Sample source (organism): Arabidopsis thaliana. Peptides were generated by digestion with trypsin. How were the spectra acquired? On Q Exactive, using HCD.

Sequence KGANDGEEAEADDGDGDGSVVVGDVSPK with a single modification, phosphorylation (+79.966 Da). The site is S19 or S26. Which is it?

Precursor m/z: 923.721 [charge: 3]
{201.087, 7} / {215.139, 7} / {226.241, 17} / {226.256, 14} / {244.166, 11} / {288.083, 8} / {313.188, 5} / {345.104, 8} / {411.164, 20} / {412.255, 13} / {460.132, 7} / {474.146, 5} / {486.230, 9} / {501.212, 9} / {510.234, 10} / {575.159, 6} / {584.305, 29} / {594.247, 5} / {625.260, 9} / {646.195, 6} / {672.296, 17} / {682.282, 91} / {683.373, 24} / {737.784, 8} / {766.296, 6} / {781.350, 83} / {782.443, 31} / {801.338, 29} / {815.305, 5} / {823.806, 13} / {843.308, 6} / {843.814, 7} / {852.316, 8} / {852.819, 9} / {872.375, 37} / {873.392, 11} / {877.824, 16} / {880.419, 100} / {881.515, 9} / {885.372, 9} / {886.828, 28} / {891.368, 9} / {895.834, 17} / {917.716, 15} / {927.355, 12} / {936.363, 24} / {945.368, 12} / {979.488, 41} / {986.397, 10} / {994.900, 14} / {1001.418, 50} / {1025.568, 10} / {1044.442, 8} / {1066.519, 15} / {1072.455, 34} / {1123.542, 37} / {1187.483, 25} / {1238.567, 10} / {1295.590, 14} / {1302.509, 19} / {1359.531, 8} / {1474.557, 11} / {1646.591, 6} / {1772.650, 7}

Site assignment: S26 (KGANDGEEAEADDGDGDGSVVVGDVS(ph)PK). The observation of y6 at 682.282, y7 at 781.350 and y8 at 880.419 is consistent with S26 and inconsistent with S19.

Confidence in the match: very high, 99%
Ions assigned: 880.419 [y8] | 682.282 [y6] | 781.350 [y7] | 1001.418 [b10] | 979.488 [y9] | 1123.542 [y11] | 872.375 [b9] | 1072.455 [b11] | 782.443 [y8-H3PO4] | 801.338 [b8] | 584.305 [y6-H3PO4] | 886.828 [b19-H2O(2+)] | 1187.483 [b12] | 936.363 [b20-H2O(2+)] | 683.373 [y7-H3PO4] | 411.164 [y3] | 1302.509 [b13] | 895.834 [b19(2+)] | 672.296 [b7] | 917.716 [precursor-H2O(3+)] | 1066.519 [y10] | 1295.590 [y13] | 994.900 [b21(2+)] | 823.806 [b17(2+)] | 412.255 [y4-H3PO4] | 945.368 [b20(2+)] | 244.166 [y2] | 1474.557 [b15] | 510.234 [y4] | 986.397 [b21-NH3(2+)] | 1238.567 [y12] | 1025.568 [y11-H3PO4] | 852.819 [b18(2+) isotope] | 625.260 [y5] | 486.230 [b5] | 501.212 [b10(2+)] | 881.515 [y9-H3PO4] | 1044.442 [b22(2+)] | 288.083 [int(DDG)] | 1359.531 [b14] | 852.316 [b18(2+)] | 345.104 [int(DGDG)] | 737.784 [b15(2+)] | 843.814 [b18-H2O(2+) isotope] | 1772.650 [b19-H2O] | 201.087 [int(EA)] | 766.296 [b16(2+)] | 843.308 [b18-H2O(2+)] | 594.247 [b12(2+)] | 313.188 [y3-H3PO4]